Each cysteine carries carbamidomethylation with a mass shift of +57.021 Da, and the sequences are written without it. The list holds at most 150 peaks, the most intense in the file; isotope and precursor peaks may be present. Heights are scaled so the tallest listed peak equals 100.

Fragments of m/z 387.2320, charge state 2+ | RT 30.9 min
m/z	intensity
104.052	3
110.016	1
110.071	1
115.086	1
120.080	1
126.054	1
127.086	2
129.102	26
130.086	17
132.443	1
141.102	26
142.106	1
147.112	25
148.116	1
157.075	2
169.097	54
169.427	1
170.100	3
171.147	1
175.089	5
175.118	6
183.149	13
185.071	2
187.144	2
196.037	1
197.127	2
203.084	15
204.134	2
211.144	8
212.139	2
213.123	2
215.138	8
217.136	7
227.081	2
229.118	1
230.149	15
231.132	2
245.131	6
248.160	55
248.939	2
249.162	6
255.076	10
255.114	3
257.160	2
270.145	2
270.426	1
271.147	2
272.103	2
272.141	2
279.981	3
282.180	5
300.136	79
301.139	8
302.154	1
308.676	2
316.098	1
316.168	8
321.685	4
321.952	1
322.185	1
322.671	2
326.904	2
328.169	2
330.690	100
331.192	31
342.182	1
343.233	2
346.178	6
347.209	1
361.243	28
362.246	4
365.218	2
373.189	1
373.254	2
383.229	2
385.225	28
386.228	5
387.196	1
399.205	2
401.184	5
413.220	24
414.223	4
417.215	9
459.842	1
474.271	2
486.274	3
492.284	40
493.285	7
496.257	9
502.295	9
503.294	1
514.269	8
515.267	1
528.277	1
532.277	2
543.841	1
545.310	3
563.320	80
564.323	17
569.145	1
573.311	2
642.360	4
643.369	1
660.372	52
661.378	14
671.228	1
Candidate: LPAMITK (0.99)
Modifications: none; Elemental formula: C35H64N8O9S; Monoisotopic mass: 772.4517 Da; Error: -2.9 ppm; Matched intensity: 88%; Precursor neutral mass: 772.449 Da
Marked peaks:
y6(2+) 330.690
y5 563.320
int(PAM) 300.136
y2 248.160
int(PA) 169.097
y6 660.372
y4 492.284
y6(2+)+i 331.192
y3 361.243
a4 385.225
y1-H2O 129.102
int(PA-CO) 141.102
y1 147.112
b4 413.220
y1-NH3 130.086
y5+i 564.323
int(AM) 203.084
y2-H2O 230.149
y6+i 661.378
a2 183.149
int(AMIT) 417.215
int(PAMIT) 514.269
int(PAM)+i 301.139
b2 211.144
int(AMI) 316.168
int(IT) 215.138
y4+i 493.285
int(MI-CO) 217.136
y2+i 249.162
int(MI) 245.131
int(MIT) 346.178
a4+i 386.228
int(AM-CO) 175.089
b3 282.180
y6-H2O(2+) 321.685
b4+i 414.223
y6-H2O 642.360
y3+i 362.246
y5-H2O 545.310
int(PA)+i 170.100
immonium M 104.052
int(IT-CO) 187.144
int(MIT-H2O) 328.169
y4-H2O 474.271
y3-H2O 343.233
int(IT-H2O) 197.127
y2-NH3 231.132
y6-H2O(2+)+i 322.185
y1+i 148.116
y6-H2O+i 643.369
int(PA-CO)+i 142.106

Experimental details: The sample: run type: standard. Fragmentation: HCD. Source: synthetic peptides.